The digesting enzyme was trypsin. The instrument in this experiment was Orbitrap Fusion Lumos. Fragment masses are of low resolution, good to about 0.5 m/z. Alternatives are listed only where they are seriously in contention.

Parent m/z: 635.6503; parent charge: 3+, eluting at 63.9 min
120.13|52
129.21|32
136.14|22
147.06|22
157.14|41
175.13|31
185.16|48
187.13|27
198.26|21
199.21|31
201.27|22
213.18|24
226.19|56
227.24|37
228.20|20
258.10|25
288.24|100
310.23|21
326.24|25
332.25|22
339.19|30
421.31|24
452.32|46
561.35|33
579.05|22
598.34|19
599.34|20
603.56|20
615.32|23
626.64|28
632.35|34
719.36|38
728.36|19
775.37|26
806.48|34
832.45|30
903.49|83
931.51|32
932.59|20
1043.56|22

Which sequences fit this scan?
AIM(+15.99)ASDLGLNPSSAGTDIR
Estimated confidence: 0.99

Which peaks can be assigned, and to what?
y2 288.24
y9 903.49
b2 185.16
y9(2+) 452.32
a2 or y1-H2O 157.14
y7 719.36
y8 806.48
y6 632.35
y5 561.35
y1 175.13
b8 775.37
y6-NH3 615.32
b3 332.25

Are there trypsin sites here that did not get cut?
None.